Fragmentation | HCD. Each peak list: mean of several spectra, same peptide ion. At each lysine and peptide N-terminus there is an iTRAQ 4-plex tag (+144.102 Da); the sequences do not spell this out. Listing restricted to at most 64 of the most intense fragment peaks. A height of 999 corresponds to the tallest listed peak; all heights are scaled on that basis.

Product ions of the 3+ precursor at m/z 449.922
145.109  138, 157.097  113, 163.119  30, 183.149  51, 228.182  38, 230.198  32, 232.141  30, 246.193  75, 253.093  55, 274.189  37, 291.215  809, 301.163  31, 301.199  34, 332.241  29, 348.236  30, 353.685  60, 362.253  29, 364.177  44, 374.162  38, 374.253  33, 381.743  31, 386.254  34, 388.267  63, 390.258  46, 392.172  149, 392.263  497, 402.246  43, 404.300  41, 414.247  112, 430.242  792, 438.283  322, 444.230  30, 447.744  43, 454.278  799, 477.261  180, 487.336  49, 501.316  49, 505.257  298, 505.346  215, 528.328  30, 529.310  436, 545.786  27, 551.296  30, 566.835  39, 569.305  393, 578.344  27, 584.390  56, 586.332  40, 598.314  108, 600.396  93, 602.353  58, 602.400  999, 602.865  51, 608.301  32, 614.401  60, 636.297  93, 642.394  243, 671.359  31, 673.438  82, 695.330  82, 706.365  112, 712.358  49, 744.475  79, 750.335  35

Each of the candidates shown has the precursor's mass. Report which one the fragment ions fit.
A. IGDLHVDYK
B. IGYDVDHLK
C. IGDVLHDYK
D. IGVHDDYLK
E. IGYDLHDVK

Option C. b and y ions that find a matching peak: 6 for A, 3 for B, 10 for C, 3 for D and 4 for E.

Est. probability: 0.99
Peak labels:
145.109	intact tag
230.198	a1
253.093	internal HD
274.189	y1-NH3
291.215	y1
353.685	y4(2+)
402.246	a3
430.242	b3
447.744	b7(2+)
454.278	y2
501.316	a4
529.310	b4
545.786	y8(2+)
551.296	y3-H2O
569.305	y3
614.401	a5
642.394	b5
706.365	y4